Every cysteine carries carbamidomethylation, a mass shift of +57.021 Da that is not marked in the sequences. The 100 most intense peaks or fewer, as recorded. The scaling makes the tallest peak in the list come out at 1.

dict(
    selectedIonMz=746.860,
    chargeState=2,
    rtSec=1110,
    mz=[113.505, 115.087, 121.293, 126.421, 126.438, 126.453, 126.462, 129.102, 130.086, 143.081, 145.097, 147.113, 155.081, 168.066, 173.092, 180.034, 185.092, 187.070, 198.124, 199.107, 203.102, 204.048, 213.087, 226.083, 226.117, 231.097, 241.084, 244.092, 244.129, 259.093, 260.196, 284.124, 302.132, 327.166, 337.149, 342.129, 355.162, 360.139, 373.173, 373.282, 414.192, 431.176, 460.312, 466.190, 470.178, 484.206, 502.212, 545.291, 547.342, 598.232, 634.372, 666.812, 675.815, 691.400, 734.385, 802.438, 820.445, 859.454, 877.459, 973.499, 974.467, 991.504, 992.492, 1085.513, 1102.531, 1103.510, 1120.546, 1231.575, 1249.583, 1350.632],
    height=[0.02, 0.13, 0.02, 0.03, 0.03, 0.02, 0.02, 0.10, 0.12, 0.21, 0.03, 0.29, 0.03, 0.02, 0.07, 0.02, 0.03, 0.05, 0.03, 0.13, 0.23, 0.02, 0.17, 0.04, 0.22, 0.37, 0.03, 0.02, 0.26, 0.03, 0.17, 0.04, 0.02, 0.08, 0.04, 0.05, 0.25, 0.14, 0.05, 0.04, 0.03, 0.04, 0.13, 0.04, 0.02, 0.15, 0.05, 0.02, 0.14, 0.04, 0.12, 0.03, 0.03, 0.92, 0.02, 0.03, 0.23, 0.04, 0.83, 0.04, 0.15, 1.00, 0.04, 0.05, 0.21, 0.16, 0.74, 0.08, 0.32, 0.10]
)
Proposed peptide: AATEENGEGSSSLIK (confidence 99%)
Formula: C60H101N17O27
Calculated monoisotopic mass: 1491.7053 Da
Matched intensity: 92%
Backbone bonds with an ion: 13 of 14
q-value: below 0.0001
From protein: Tetratricopeptide SHNi-TPR domain-containing protein (SMACR_07816, A0A8S8ZRA2)
Residues: 116-130
Protein's organism: Sordaria macrospora
Observed mass: 1491.705 Da
Residues the ladder does not order: none
Ion assignments: 991.50 y10; 691.40 y7; 877.46 y9; 1120.55 y11; 231.10 internal TE; 1249.58 y12; 147.11 y1; 244.13 b3; 355.16 b4-H2O; 820.45 y8; 203.10 internal TE-CO; 226.12 b3-H2O; 1102.53 y11-H2O; 143.08 b2; 260.20 y2; 213.09 internal TE-H2O; 1103.51 y11-NH3; 484.21 b5-H2O; 974.47 y10-NH3; 360.14 internal TEE; 547.34 y5; 115.09 a2; 460.31 y4; 130.09 y1-NH3; 634.37 y6; 1350.63 y13; 129.10 y1-H2O; 1231.58 y12-H2O; 173.09 internal AT; 342.13 internal TEE-H2O; 373.17 b4; 187.07 internal GE; 502.21 b5; 373.28 y3; 431.18 internal ATEE; 284.12 internal ATE-H2O; 973.50 y10-H2O; 859.45 y9-H2O; 226.08 internal EN-H2O; 802.44 y8-H2O; 675.82 y13 2+; 155.08 internal AT-H2O; 259.09 internal EE; 666.81 y13-H2O 2+; 145.10 internal AT-CO; 302.13 internal ATE; 244.09 internal EN

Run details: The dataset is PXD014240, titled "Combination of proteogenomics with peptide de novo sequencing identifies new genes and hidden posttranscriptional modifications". Species of origin: Sordaria macrospora. Cleavage enzyme: trypsin.